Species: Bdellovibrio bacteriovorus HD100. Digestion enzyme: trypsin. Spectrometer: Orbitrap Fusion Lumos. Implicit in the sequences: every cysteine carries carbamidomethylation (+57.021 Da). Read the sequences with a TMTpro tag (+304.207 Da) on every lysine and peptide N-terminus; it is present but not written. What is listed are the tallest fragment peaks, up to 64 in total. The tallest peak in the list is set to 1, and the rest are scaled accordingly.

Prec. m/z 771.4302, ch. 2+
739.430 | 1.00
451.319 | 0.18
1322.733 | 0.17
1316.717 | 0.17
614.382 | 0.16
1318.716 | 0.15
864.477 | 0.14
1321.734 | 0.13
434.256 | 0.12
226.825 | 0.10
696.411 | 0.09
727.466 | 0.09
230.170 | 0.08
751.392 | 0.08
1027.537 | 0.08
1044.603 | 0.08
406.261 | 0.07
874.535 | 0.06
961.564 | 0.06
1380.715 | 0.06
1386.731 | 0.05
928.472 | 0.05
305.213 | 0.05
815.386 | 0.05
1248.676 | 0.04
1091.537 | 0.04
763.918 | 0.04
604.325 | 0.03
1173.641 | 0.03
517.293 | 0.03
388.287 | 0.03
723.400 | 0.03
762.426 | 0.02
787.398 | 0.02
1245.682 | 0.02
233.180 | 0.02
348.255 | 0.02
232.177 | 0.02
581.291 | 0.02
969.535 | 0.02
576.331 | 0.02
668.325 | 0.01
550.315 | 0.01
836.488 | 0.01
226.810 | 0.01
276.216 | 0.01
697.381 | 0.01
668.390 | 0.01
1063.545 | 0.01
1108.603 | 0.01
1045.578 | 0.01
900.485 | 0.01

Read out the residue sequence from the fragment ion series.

With a charge of 2+, the precursor at m/z 771.4302 amounts to 1540.846 Da as a neutral molecule.

y ions, from the C-terminus, starting at water plus a proton (19.018):
y1 451.319: +432.301 = K(+304.21)
y2 614.382: +163.063 = Y
y3 727.466: +113.084 = L/I
y4 874.535: +147.069 = F
y5 961.564: +87.029 = S
y6 1108.603: +147.039 = M(+15.99)
Delta (MH+ - last y): 433.25 = E with the terminal +304.21

b series, read from the N-terminus, beginning at a proton (1.007):
b1 434.256: +433.249 = E with the terminal +304.21
b2 581.291: +147.035 = M(+15.99)
b3 668.325: +87.034 = S
b4 815.386: +147.061 = F
b5 928.472: +113.086 = L/I
b6 1091.537: +163.065 = Y
The whole peptide (MH+ - H2O) lies 432.31 above the last b ion, matching K(+304.21)

The peptide comes out as EM(ox)SFLYK, calculated mass 1540.846 Da. Caveat: nothing in these steps tells L from I.

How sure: confident, 99%
Fragment assignments: intact tag (305.213) | a1 (406.261) | b1 (434.256) | y1 (451.319) | b2-CH4SO (517.293) | b2 (581.291) | b3-CH4SO (604.325) | y2 (614.382) | b3 (668.325) | y3 (727.466) | precursor-CH4SO^2 (739.430) | b4-CH4SO (751.392) | precursor-H2O^2 (762.426) | a4 (787.398) | b4 (815.386) | b5-CH4SO (864.477) | y4 (874.535) | a5 (900.485) | b5 (928.472) | y5 (961.564) | b6-CH4SO (1027.537) | y6-CH4SO (1044.603) | a6 (1063.545) | b6 (1091.537) | y6 (1108.603)